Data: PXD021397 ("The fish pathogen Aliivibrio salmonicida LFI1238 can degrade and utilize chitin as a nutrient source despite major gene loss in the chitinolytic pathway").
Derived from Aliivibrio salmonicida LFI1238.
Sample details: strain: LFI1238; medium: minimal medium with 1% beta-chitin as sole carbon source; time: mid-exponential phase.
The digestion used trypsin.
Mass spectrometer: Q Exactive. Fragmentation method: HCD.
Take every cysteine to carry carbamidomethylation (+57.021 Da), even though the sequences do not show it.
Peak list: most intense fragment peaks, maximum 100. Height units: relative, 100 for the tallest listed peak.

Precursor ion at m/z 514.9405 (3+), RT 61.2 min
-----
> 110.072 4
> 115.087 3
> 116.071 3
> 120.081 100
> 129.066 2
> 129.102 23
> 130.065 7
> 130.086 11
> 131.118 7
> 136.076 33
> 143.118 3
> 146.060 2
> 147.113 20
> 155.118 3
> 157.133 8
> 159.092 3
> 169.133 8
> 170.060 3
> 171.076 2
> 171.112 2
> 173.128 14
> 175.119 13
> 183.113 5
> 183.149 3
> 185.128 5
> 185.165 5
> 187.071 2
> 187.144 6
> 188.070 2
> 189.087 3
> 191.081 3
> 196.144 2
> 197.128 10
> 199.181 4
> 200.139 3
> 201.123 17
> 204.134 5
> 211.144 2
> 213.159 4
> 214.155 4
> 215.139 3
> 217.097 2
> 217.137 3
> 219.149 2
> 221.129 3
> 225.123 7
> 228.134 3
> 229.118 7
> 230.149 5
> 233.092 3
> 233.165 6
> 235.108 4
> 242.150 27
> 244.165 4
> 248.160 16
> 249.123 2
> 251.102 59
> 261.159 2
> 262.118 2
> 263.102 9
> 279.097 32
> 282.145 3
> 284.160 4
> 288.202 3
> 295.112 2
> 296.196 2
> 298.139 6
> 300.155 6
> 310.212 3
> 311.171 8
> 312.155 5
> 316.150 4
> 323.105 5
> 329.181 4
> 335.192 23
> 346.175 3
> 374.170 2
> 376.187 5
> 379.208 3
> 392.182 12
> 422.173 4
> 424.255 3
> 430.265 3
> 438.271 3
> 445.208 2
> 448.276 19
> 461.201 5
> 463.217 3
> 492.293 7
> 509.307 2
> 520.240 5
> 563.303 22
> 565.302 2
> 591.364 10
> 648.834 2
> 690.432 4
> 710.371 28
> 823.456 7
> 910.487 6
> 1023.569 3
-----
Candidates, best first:
1. DYIQLSLFDLSTK	99%
PTMs: none | Theoretical neutral mass: 1541.7977 Da | Mass error: +1.3 ppm | Share of listed intensity explained: 70% | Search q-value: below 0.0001 | Protein: N-acetylglucosamine repressor (nagC, B6EHL4) | Measured neutral mass: 1541.800 Da
Matched peaks: {"y2-NH3^2+": 116.071, "imm. F": 120.081, "y1-H2O": 129.102, "y1-NH3": 130.086, "imm. Y": 136.076, "y1": 147.113, "internal-ST-H2O": 171.076, "internal-LS-CO": 173.128, "internal-LS-H2O": 183.113, "internal-ST": 189.087, "internal-LS": 201.123, "internal-IQ-CO": 214.155, "internal-DL": 229.118, "y2-H2O": 230.149, "internal-LF-CO": 233.165, "internal-FD-CO": 235.108, "internal-IQ": 242.150, "y2": 248.160, "a2": 251.102, "internal-LF": 261.159, "internal-FD": 263.102, "b2": 279.097, "internal-DLS-H2O": 298.139, "internal-QLS-H2O": 311.171, "internal-DLS": 316.150, "internal-QLS": 329.181, "y3": 335.192, "b3-H2O": 374.170, "internal-LFD": 376.187, "b3": 392.182, "y4-H2O": 430.265, "y4": 448.276, "internal-SLFD": 463.217, "b4": 520.240, "y5": 563.303, "y6": 710.371, "y7": 823.456, "y8": 910.487, "y9": 1023.569}